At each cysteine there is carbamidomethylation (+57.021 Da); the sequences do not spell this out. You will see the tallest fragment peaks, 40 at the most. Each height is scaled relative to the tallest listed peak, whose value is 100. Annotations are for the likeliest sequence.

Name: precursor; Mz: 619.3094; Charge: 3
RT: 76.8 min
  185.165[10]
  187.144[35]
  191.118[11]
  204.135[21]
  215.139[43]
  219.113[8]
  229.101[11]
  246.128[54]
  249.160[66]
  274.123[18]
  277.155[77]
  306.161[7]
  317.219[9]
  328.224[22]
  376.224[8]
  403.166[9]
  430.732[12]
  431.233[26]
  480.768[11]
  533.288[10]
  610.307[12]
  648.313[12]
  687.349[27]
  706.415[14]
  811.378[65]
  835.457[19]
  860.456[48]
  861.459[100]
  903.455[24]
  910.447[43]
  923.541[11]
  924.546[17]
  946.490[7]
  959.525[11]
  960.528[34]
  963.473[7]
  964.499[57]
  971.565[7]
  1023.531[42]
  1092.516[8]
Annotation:
* 963.473 = y8
* 1092.516 = y9
* 687.349 = y12++
* 219.113 = b2
* 191.118 = a2
Sequence: FAYTPALESLCGYVHK
P(correct): 90%
Modifications: only the fixed ones | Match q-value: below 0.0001 | From protein: Metalloproteinase inhibitor 1 (Timp1, G3IBH0) | Position in protein: 82-97 | Observed mass: 1854.906 Da | Stretches of unproven order: F1-A2, Y3-T4, P5-L7, S9-K16

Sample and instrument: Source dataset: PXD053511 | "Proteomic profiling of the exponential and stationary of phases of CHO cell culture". Taxon: Cricetulus griseus. Sample conditions: strain: CHO-K1GS (non-antibody producing); material: cell pellet; medium: CD FortiCHO with 4 mM L-glutamine; treatment: cycloheximide before harvest; dose: 100 µg/ml for 5 min; time: 96 h (exponential phase). Proteins were cut into peptides with trypsin. Spectra from Orbitrap Eclipse, fragmentation method HCD.